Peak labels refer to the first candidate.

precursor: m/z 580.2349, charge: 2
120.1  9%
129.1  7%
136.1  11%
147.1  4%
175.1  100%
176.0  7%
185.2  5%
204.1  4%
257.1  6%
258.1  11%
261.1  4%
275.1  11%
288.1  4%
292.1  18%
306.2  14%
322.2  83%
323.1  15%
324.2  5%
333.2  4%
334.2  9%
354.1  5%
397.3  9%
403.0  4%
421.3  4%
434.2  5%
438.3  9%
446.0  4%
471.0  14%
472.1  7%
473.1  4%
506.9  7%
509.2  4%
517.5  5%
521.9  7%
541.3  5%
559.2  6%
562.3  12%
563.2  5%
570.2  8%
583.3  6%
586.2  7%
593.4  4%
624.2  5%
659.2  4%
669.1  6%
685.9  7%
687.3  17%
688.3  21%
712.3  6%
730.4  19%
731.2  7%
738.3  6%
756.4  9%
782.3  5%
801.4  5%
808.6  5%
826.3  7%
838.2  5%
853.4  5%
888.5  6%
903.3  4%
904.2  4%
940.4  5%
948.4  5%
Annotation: 175.1 y1, 306.2 a2, 322.2 y2, 334.2 b2, 473.1 y3, 586.2 b4, 659.2 a5, 687.3 b5, 826.3 y6, 838.2 b6
First choice: FWHDTC[+47.9847]FR, probability 90%
Elemental formula: C52H66N14O15S
Theoretical neutral mass: 1158.4553 Da
Error: -0.0 ppm
Intensity explained: 39%
Cleavages seen: 5 of 7
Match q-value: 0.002
From protein: Four and a half LIM domains protein 1 (FHL1, Q13642)
Residues: 60-67
Organism: Homo sapiens
Stretches of unproven order: F1-W2, H3-D4

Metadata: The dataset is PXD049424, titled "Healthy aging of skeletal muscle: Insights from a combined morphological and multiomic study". The sample derives from Homo sapiens. Conditions of this sample: material: skeletal muscle biopsy; clinical group: healthy (no neuromuscular disorder); extract: whole tissue protein lysate, tryptic digest. Enzymatic digestion was performed using trypsin. Measured on Orbitrap Fusion Lumos (HCD). Fragment m/z values are accurate only to about 0.5.